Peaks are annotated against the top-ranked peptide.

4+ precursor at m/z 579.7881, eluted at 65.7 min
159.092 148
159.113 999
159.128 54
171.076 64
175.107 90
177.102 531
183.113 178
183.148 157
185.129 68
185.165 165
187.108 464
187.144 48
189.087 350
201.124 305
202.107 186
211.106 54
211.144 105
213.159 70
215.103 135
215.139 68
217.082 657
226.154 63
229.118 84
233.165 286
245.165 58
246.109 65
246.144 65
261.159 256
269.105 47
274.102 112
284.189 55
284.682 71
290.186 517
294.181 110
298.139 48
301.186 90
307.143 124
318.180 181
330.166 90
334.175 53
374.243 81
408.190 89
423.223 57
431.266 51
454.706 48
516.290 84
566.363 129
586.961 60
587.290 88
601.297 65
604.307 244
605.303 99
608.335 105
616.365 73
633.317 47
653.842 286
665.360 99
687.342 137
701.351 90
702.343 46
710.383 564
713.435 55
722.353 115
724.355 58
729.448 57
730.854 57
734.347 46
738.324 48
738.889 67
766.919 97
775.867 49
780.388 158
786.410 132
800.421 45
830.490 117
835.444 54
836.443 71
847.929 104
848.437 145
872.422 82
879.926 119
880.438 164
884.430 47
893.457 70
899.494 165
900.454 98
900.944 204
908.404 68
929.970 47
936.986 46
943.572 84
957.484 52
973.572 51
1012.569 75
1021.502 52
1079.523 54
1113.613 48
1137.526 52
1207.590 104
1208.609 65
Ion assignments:
y2 +FK	294.181
y3 +E	423.223
y6 +NGK[+58.0055]	780.388
y14²⁺	900.944
y15²⁺ +L	957.484
b2 +SV	187.108
a2	159.113
a3	246.144
imm(W)	159.092
Possible sequences:
#1 SVSELPIMHQDWLNGK[+58.0055]EFK: unlikely, 35%
Measured neutral mass: 2315.123 Da

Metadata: Sample from Mus musculus. The proteins had been digested by trypsin. The peptide ions were fragmented by HCD; the mass spectrometer was Q Exactive HF.